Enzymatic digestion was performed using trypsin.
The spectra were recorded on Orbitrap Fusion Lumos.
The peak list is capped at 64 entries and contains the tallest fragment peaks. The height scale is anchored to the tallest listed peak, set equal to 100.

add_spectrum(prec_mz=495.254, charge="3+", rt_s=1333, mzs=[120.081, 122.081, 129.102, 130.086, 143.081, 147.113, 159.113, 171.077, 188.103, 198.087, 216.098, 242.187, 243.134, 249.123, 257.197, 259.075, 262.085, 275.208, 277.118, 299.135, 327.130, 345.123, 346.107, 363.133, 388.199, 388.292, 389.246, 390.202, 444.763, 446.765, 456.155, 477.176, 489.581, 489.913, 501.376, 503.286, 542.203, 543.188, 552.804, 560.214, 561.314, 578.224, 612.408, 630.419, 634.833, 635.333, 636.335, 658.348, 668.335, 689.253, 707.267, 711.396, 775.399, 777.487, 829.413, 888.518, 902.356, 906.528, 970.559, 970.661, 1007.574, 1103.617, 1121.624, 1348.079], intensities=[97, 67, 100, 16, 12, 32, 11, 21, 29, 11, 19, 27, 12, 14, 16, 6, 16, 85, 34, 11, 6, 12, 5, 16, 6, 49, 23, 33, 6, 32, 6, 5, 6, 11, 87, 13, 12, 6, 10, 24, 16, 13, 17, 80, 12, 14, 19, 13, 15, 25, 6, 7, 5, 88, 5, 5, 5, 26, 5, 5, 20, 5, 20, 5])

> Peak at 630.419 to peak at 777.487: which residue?
A gap of 147.068 fits phenylalanine (F), residue mass 147.068.

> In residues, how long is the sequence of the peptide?
12 residues long.

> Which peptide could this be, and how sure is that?
1) NTM[Oxidation]NTEFELIKK (0.99)

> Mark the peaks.
* 120.08 = imm F
* 129.10 = y1-H2O
* 130.09 = y1-NH3
* 147.11 = y1
* 188.10 = a2
* 198.09 = b2-H2O
* 216.10 = b2
* 242.19 = internal IK
* 243.13 = internal EL
* 249.12 = internal EF-CO
* 257.20 = y2-H2O
* 262.09 = internal M[Oxidation]N
* 275.21 = y2
* 277.12 = internal EF
* 299.14 = b3-CH4SO
* 345.12 = b3-H2O
* 346.11 = b3-NH3
* 363.13 = b3
* 388.29 = y3
* 389.25 = y6 2+
* 390.20 = internal FEL
* 444.76 = y7-H2O 2+
* 477.18 = b4
* 489.58 = p-NH3 3+
* 501.38 = y4
* 503.29 = internal FELI
* 552.80 = y9-NH3 2+
* 560.21 = b5-H2O
* 561.31 = y9 2+
* 578.22 = b5
* 612.41 = y5-H2O
* 630.42 = y5
* 634.83 = y10 2+
* 635.33 = y10 2+ isotope
* 689.25 = b6-H2O
* 707.27 = b6
* 777.49 = y6
* 888.52 = y7-H2O
* 906.53 = y7
* 1007.57 = y8
* 1103.62 = y9-H2O
* 1121.62 = y9